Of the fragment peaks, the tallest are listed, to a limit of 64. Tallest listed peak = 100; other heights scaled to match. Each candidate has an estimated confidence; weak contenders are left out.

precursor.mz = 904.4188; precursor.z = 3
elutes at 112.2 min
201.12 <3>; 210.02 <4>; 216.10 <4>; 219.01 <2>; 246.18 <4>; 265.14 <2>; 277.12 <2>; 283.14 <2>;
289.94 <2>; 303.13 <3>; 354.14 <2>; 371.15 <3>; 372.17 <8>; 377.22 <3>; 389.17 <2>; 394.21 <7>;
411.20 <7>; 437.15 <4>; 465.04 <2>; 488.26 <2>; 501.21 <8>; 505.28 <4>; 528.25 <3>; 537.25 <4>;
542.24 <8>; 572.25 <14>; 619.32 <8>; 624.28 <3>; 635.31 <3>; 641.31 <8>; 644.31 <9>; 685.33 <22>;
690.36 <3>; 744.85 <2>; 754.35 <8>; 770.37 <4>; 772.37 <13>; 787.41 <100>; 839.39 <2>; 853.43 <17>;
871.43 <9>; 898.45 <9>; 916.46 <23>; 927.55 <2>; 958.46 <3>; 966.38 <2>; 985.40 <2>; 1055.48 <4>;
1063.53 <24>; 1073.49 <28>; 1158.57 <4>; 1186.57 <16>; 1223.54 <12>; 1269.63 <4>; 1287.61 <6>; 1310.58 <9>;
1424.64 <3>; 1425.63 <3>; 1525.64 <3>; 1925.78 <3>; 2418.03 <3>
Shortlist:
  AYHEALSVSDITNSC[Carbamidomethyl]FEPANQMVK - high
PTMs: carbamidomethylation on C15; Elemental formula: C116H179N31O40S2; Calculated monoisotopic mass: 2710.2367 Da; Share of listed intensity explained: 91%; Taxon: Caenorhabditis elegans; Neutral mass: 2710.235 Da; Stretches of unproven order: A1-H3, V23-K24
Matched peaks: internal-LS = 201.12 | internal-TN = 216.10 | y2 = 246.18 | internal-FE = 277.12 | internal-PAN = 283.14 | internal-TNS = 303.13 | b3 = 372.17 | y3 = 377.22 | internal-SVSD = 389.17 | y7++ = 394.21 | internal-PANQ = 411.20 | internal-C[Carbamidomethyl]FE = 437.15 | y4-NH3 = 488.26 | b4 = 501.21 | y4 = 505.28 | b10-H2O++ = 528.25 | b10++ = 537.25 | internal-PANQM = 542.24 | b5 = 572.25 | y5 = 619.32 | b12-H2O++ = 635.31 | internal-PANQMV = 641.31 | b12++ = 644.31 | b6 = 685.33 | y6 = 690.36 | b14++ = 744.85 | b7-H2O = 754.35 | y7-NH3 = 770.37 | b7 = 772.37 | y7 = 787.41 | b8-H2O = 853.43 | b8 = 871.43 | y8-H2O = 898.45 | y8 = 916.46 | b9 = 958.46 | b10-H2O = 1055.48 | y9 = 1063.53 | b10 = 1073.49 | b11 = 1186.57 | y10 = 1223.54 | b12-H2O = 1269.63 | b12 = 1287.61 | y11 = 1310.58 | y12 = 1424.64

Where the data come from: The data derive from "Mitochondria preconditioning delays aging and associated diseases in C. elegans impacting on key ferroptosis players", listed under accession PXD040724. Derived from Caenorhabditis elegans. Conditions of this sample: material: whole worms; extract: tryptic digest of worm lysate. Cleaved with trypsin. What were the spectra measured on? Q Exactive.